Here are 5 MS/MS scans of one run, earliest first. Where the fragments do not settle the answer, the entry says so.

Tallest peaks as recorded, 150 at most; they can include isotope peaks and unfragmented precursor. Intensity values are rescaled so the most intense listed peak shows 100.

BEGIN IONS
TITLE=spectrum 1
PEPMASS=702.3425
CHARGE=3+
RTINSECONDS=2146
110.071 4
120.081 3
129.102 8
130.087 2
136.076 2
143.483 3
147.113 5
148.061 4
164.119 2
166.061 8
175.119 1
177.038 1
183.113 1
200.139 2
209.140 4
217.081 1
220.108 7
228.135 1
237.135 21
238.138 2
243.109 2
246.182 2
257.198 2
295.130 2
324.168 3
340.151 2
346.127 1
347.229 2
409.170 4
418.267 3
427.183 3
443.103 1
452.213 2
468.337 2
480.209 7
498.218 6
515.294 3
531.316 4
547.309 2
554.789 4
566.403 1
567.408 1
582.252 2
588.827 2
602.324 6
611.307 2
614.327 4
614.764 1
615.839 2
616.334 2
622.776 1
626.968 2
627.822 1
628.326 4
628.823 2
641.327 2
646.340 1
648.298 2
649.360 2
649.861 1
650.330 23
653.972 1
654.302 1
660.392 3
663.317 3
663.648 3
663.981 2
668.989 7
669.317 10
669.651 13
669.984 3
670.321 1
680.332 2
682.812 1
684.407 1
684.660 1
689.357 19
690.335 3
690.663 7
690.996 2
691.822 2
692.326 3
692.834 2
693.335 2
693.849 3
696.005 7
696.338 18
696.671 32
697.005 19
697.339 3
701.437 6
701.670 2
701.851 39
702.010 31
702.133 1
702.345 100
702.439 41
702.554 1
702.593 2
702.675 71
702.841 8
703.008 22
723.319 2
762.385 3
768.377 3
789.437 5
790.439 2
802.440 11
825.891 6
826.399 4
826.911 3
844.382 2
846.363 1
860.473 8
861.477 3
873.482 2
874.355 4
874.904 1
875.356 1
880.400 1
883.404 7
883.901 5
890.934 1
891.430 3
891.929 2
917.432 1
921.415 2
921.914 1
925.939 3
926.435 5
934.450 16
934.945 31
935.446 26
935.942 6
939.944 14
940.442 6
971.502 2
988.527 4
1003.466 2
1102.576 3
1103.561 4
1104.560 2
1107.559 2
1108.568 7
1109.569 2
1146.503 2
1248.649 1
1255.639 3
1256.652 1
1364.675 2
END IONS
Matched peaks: 147.113 -> y1 +K, 246.182 -> y2 +V, 347.229 -> y3 +T, 418.267 -> y4 +A, 547.309 -> y5 +E, 660.392 -> y6 +I, 789.437 -> y7 +E, 860.473 -> y8 +A, 988.527 -> y9 +Q, 1103.561 -> y10 +N[+0.9840], 616.334 -> y11++ +K, 762.385 -> y13++ +YE, 826.911 -> y14++ +E, 891.430 -> y15++ +E, 934.945 -> y16++ +S, 1003.466 -> y17++ +H, 669.317 -> y17+++, 237.135 -> b2 +VH, 324.168 -> b3 +S, 582.252 -> b5 +EE, 874.355 -> b7 +YE, 723.319 -> b12++, 844.382 -> b14++ +IE, 129.102 -> y1-H2O, 130.087 -> y1-NH3, 971.502 -> y9-NH3, 925.939 -> y16-H2O++, 926.435 -> y16-NH3++, 614.764 -> b10-NH3++, 921.415 -> b16-H2O++, 209.140 -> a2, 846.363 -> a7, 696.338 -> prec-H2O+++, 696.671 -> prec-NH3+++, 702.345 -> prec+++, 346.127 -> internal SEE, 110.071 -> imm H, 136.076 -> imm Y, 238.138 -> b2 isotope, 669.651 -> y17+++ isotope, 669.984 -> y17+++ 2nd isotope, 670.321 -> y17+++ 3rd isotope, 697.005 -> prec-NH3+++ isotope, 697.339 -> prec-NH3+++ 2nd isotope, 790.439 -> y7 isotope, 861.477 -> y8 isotope, 875.356 -> b7 isotope, 891.929 -> y15++ isotope, 921.914 -> b16-H2O++ isotope, 935.446 -> y16++ isotope, 935.942 -> y16++ 2nd isotope, 1104.560 -> y10 isotope
ID: VHSEEYEKN[+0.9840]QAEIEATVK
Probability correct: 90%
Competing matches: VHSEEYEKNQ[+0.9840]AEIEATVK - 10%
The site of the modification is ambiguous.

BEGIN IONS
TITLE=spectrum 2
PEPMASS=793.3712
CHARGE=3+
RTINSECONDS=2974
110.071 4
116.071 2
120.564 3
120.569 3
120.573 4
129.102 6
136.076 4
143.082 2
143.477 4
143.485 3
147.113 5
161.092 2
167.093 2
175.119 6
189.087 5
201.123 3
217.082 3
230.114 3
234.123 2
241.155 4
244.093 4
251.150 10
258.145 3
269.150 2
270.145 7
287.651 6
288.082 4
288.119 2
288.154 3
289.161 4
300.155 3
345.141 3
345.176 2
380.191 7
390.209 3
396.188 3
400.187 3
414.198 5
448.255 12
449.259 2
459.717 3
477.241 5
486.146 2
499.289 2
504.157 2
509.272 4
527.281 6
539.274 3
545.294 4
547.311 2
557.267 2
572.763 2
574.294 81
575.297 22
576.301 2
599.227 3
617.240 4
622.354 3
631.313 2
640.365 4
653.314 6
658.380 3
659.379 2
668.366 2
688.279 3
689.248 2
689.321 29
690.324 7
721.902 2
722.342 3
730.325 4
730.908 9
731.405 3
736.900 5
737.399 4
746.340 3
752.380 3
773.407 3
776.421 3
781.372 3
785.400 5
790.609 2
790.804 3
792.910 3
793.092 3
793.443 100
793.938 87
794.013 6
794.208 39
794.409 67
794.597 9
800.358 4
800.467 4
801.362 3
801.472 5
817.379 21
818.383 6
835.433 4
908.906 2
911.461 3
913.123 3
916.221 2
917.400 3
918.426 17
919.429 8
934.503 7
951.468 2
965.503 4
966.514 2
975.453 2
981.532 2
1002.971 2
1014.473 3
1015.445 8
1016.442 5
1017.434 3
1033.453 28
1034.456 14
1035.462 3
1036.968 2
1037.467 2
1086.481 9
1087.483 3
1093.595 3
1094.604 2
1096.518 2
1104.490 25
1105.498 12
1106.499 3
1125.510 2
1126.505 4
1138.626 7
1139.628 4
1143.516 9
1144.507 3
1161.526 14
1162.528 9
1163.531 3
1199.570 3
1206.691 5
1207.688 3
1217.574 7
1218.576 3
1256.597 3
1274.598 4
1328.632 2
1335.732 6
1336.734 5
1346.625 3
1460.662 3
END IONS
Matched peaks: 175.119 -> y1 +R, 289.161 -> y2 +N, 390.209 -> y3 +T, 477.241 -> y4 +S, 574.294 -> y5 +P, 287.651 -> y5++, 689.321 -> y6 +D, 817.379 -> y7 +Q, 918.426 -> y8 +T, 459.717 -> y8++, 1033.453 -> y9 +D, 1104.490 -> y10 +A, 1217.574 -> y11 +L, 1346.625 -> y12 +E, 917.400 -> y16++, 189.087 -> b2 +ST, 345.176 -> b4 +VG, 545.294 -> b6 +SI, 658.380 -> b7 +L, 773.407 -> b8 +D, 1161.526 -> b11 +D[+57.0215]SE, 1274.598 -> b12 +L, 1460.662 -> b14 +AD, 557.267 -> y5-NH3, 800.358 -> y7-NH3, 400.187 -> y7-H2O++, 1015.445 -> y9-H2O, 1086.481 -> y10-H2O, 1199.570 -> y11-H2O, 1036.968 -> y19-H2O++, 270.145 -> b3-H2O, 414.198 -> b5-H2O, 527.281 -> b6-H2O, 640.365 -> b7-H2O, 1014.473 -> b10-H2O, 1143.516 -> b11-H2O, 1256.597 -> b12-H2O, 161.092 -> a2, 201.123 -> internal TV, 217.082 -> internal SE, 230.114 -> internal TQ, 244.093 -> internal QD, 258.145 -> internal TVG, 288.082 -> internal DD[+57.0215], 288.119 -> internal ADT, 300.155 -> internal LAD, 345.141 -> internal DTQ, 504.157 -> internal DD[+57.0215]SE, 288.154 -> y5++ isotope, 575.297 -> y5 isotope, 576.301 -> y5 2nd isotope, 659.379 -> b7 isotope, 690.324 -> y6 isotope, 801.362 -> y7-NH3 isotope, 818.383 -> y7 isotope, 919.429 -> y8 isotope, 1016.442 -> y9-H2O isotope, 1034.456 -> y9 isotope, 1035.462 -> y9 2nd isotope, 1037.467 -> y19-H2O++ isotope, 1087.483 -> y10-H2O isotope, 1105.498 -> y10 isotope, 1106.499 -> y10 2nd isotope, 1162.528 -> b11 isotope, 1163.531 -> b11 2nd isotope, 1218.576 -> y11 isotope
ID: STVGSILDD[+57.0215]SELADTQDPSTNR
Probability correct: 60%
Competing matches: STVGSILD[+57.0215]DSELADTQDPSTNR - 10%
The site of the modification is ambiguous.

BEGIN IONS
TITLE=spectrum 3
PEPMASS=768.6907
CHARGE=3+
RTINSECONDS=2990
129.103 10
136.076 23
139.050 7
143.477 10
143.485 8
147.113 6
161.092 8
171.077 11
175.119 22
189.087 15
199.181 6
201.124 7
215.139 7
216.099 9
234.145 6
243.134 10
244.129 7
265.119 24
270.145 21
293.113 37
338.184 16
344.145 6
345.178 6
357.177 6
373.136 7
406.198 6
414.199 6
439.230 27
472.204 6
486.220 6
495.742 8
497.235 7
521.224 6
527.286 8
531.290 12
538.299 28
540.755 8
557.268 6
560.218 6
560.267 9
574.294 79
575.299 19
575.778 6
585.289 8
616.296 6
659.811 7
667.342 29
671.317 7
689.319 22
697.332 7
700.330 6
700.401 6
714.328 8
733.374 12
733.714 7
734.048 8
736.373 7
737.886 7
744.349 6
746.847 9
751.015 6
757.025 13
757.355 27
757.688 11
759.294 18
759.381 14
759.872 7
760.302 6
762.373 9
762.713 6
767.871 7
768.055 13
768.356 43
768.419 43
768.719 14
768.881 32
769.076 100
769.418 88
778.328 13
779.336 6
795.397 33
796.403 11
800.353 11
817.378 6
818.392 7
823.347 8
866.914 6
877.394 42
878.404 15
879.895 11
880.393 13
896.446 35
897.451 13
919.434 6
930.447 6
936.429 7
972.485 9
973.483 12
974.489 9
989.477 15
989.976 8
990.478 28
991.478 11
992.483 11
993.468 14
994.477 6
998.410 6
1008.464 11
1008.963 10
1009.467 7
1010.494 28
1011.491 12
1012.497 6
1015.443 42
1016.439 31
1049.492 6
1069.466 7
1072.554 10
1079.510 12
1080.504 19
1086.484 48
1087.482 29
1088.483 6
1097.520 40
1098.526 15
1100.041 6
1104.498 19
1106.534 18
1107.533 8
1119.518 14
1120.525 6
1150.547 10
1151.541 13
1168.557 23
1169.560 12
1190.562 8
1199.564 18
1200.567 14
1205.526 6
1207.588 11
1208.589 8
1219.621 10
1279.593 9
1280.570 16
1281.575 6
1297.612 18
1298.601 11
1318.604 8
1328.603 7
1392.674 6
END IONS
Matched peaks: 175.119 -> y1 +R, 574.294 -> y5, 689.319 -> y6 +D, 800.353 -> y7 +Q[-17.0265], 189.087 -> b2 +ST, 345.178 -> b4 +VG, 1104.498 -> b11, 557.268 -> y5-NH3, 998.410 -> y9-H2O, 171.077 -> b2-H2O, 270.145 -> b3-H2O, 414.199 -> b5-H2O, 527.286 -> b6-H2O, 161.092 -> a2, 244.129 -> internal VGS, 344.145 -> internal LDD, 575.299 -> y5 isotope
ID: STVGSILDDSELADTQ[-17.0265]DPSTNR
Probability correct: 25%
Competing matches: n/a

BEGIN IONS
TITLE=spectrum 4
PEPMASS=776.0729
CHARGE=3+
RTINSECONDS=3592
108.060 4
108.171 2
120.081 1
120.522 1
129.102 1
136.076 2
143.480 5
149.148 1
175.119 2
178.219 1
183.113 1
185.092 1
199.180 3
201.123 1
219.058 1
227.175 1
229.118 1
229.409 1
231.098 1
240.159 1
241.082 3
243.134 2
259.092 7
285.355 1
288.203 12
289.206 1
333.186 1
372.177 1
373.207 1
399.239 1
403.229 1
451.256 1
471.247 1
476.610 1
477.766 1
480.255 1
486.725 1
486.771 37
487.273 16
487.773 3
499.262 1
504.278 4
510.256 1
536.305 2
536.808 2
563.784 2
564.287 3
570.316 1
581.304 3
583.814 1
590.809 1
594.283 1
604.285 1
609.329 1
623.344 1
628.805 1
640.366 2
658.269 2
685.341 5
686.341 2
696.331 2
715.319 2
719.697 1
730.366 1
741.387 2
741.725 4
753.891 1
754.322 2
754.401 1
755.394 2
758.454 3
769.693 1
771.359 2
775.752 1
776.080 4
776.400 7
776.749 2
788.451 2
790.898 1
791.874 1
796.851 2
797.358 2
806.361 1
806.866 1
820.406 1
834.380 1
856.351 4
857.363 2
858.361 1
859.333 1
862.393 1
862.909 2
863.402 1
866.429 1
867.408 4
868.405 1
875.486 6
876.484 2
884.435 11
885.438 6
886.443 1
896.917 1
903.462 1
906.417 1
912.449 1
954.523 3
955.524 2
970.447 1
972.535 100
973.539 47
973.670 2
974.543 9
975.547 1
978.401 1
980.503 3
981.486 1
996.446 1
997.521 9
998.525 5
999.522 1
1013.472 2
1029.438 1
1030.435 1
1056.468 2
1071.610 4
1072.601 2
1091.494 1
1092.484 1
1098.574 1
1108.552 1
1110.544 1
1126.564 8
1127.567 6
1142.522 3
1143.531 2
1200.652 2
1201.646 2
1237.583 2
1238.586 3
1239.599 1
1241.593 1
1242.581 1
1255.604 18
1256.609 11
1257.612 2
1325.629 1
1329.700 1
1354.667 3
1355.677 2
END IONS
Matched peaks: 788.451 -> y6, 875.486 -> y7 +S, 972.535 -> y8 +P, 486.771 -> y8++, 1071.610 -> y9 +V, 536.305 -> y9++, 1200.652 -> y10 +E, 1329.700 -> y11 +E, 227.175 -> b2 +IL, 640.366 -> b6, 755.394 -> b7 +D, 884.435 -> b8 +E, 997.521 -> b9 +I, 1126.564 -> b10 +E, 1255.604 -> b11 +E, 1354.667 -> b12 +V, 129.102 -> y1-H2O, 954.523 -> y8-H2O, 477.766 -> y8-H2O++, 1098.574 -> y19-NH3++, 623.344 -> b6-NH3, 866.429 -> b8-H2O, 867.408 -> b8-NH3, 980.503 -> b9-NH3, 1108.552 -> b10-H2O, 1237.583 -> b11-H2O, 1238.586 -> b11-NH3, 199.180 -> a2, 185.092 -> internal PS, 201.123 -> internal EV-CO, 229.118 -> internal EV, 231.098 -> internal EE-CO, 241.082 -> internal EE-H2O, 243.134 -> internal EI, 259.092 -> internal EE, 372.177 -> internal EIE, 471.247 -> internal IEEV, 487.273 -> y8++ isotope, 487.773 -> y8++ 2nd isotope, 536.808 -> y9++ isotope, 868.405 -> b8-NH3 isotope, 876.484 -> y7 isotope, 885.438 -> b8 isotope, 886.443 -> b8 2nd isotope, 955.524 -> y8-H2O isotope, 973.539 -> y8 isotope, 974.543 -> y8 2nd isotope, 975.547 -> y8 3rd isotope, 998.525 -> b9 isotope, 999.522 -> b9 2nd isotope, 1127.567 -> b10 isotope, 1201.646 -> y10 isotope, 1239.599 -> b11-NH3 isotope, 1256.609 -> b11 isotope, 1257.612 -> b11 2nd isotope, 1355.677 -> b12 isotope
ID: ILGLNEDEIEEVPSK[+27.9949]TDLRK
Probability correct: 80%
Competing matches: n/a

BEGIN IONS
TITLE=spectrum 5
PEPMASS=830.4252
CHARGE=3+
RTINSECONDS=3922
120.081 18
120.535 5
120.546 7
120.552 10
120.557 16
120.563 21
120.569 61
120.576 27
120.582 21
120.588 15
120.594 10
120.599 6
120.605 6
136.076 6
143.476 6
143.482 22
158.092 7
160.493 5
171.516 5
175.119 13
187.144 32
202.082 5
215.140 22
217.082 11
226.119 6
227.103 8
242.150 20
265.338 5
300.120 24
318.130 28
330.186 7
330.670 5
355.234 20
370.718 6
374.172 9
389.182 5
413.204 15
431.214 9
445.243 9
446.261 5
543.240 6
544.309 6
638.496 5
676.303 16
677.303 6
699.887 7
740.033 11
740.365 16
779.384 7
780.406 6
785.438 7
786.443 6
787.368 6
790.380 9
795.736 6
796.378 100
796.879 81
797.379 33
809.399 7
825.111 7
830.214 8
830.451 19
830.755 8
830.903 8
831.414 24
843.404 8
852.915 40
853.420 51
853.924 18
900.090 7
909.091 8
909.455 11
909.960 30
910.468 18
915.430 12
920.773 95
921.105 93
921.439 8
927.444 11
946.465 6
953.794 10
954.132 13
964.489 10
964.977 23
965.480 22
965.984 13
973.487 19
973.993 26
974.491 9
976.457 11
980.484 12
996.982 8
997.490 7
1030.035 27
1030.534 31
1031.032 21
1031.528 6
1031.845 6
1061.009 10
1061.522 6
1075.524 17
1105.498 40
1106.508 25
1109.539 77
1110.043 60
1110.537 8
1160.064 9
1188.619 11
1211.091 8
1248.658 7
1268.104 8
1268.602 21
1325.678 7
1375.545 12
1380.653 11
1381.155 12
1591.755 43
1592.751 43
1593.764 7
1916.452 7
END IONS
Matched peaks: 175.119 -> y1 +R, 676.303 -> y6, 1105.498 -> y9 +YH[+15.9949]L, 1591.755 -> y13, 796.378 -> y13++, 852.915 -> y14++ +L, 909.455 -> y15++ +L, 973.487 -> y16++ +Q, 1030.035 -> y17++ +I, 217.082 -> b2 +TD, 318.130 -> b3 +T, 431.214 -> b4 +I, 785.438 -> b7 +IQL, 158.092 -> y1-NH3, 787.368 -> y13-H2O++, 964.489 -> y16-H2O++, 964.977 -> y16-NH3++, 300.120 -> b3-H2O, 413.204 -> b4-H2O, 355.234 -> internal IIQ, 374.172 -> internal PEF, 120.081 -> imm F, 136.076 -> imm Y, 677.303 -> y6 isotope, 786.443 -> b7 isotope, 796.879 -> y13++ isotope, 797.379 -> y13++ 2nd isotope, 853.420 -> y14++ isotope, 853.924 -> y14++ 2nd isotope, 965.480 -> y16-NH3++ isotope, 965.984 -> y16-NH3++ 2nd isotope, 973.993 -> y16++ isotope, 974.491 -> y16++ 2nd isotope, 1030.534 -> y17++ isotope, 1031.032 -> y17++ 2nd isotope, 1031.528 -> y17++ 3rd isotope, 1106.508 -> y9 isotope, 1592.751 -> y13 isotope, 1593.764 -> y13 2nd isotope
ID: TDTIIQLLPEFLYH[+15.9949]LSNGNER
Probability correct: 70%
Competing matches: n/a

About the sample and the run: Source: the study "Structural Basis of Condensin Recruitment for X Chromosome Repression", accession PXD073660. Species sampled: Caenorhabditis elegans. The sample: treatment: BS3 cross-linking; dose: 0.5 mM BS3; extract: in-gel trypsin digest of cross-linked bands. Protein digestion was performed with trypsin. Run on Orbitrap Ascend.